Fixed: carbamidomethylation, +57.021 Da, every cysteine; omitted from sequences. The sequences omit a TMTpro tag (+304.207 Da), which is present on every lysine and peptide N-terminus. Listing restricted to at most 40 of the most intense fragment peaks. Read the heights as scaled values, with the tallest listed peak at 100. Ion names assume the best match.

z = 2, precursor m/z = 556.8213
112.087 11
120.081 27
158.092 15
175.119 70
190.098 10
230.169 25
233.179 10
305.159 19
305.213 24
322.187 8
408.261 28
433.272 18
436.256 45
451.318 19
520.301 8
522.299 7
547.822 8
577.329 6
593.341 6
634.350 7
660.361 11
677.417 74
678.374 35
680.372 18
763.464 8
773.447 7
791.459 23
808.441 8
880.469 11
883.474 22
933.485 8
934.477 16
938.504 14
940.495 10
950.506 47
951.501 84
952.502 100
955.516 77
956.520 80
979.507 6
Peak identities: 175.119 y(1) +R; 322.187 y(2) +F; 593.341 y(5) +GTL; 680.372 y(6) +S; 433.272 b(1) +Q; 520.301 b(2) +S; 577.329 b(3) +G; 678.374 b(4) +T; 791.459 b(5) +L; 158.092 y(1)-NH3; 305.159 y(2)-NH3; 660.361 b(4)-H2O; 773.447 b(5)-H2O; 763.464 a(5); 547.822 parent-H2O++; 112.087 imm(R-NH3); 120.081 imm(F); 305.213 tag ion
Putative peptide: QSGTLFR
Probability: 99%
Elemental formula: C43[13C]7H82N12[15N]2O14
Calculated monoisotopic mass: 1111.6310 Da
Error: -2.7 ppm
Protein: Calpain-1 catalytic subunit (CAPN1, P07384)
Location: 51-57
Protein's organism: Homo sapiens
Peptide ends: one end was not made by the enzyme
Residues the ladder does not order: none

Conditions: The material is from Homo sapiens. The sample: run type: fraction series; material: spinal cord tissue; extract: high-pH reversed-phase peptide fraction; fraction: 86. Enzyme used for proteolysis: trypsin. Mass spectrometer: Orbitrap Astral. Fragmentation method: HCD.